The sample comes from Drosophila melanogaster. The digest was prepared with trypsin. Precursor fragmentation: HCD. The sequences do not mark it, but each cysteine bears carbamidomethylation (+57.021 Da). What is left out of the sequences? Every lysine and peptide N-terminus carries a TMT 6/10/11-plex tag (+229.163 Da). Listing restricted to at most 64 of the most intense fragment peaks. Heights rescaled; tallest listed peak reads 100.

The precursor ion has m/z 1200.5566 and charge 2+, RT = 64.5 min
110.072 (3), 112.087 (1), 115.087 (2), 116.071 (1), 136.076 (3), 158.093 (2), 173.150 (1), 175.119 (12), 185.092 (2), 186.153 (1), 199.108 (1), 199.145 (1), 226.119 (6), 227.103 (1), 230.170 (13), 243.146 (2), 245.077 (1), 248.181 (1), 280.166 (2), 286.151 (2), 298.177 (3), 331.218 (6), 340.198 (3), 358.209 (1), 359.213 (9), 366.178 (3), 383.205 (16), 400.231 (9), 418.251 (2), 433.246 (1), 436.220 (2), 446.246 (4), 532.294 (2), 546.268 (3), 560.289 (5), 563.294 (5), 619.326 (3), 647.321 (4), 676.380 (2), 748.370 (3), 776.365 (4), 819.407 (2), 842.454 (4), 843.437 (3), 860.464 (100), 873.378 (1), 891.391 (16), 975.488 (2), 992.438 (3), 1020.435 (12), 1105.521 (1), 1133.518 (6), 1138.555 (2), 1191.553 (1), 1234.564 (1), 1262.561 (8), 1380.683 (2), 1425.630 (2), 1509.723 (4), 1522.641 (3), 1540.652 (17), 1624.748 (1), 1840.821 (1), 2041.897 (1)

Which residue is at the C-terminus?
It is arginine (R).

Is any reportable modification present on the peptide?
No modifications to list.

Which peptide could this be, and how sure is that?
#1 ESNSEDELEYDPSLYPQR, 0.99

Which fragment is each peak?
y7 860.464 | b11 1540.652 | y3-17 383.205 | b6 891.391 | whole tag 230.170 | y1 175.119 | b7 1020.435 | b1 359.213 | y3 400.231 | b9 1262.561 | a1 331.218 | PQ internal 226.119 | b8 1133.518 | y4 563.294 | b3 560.289 | b5 776.365 | b2 446.246 | b4 647.321 | y7-18 842.454 | y12 1509.723 | y7-17 843.437 | a7 992.438 | y4-17 546.268 | PSL internal 298.177 | a5 748.370 | b11-18 1522.641 | a4 619.326 | immonium Y 136.076 | a3 532.294 | PSL-18 internal 280.166 | PS internal 185.092 | y2-17 286.151 | y9 1138.555 | b10 1425.630 | y8 975.488 | y11 1380.683 | y5 676.380 | a2 418.251 | y1-17 158.093 | y17 2041.897 | immonium R-17 112.087 | ED internal 245.077 | y15 1840.821 | precursor-18(2+) 1191.553 | y13 1624.748 | a8 1105.521 | b6-18 873.378 | a9 1234.564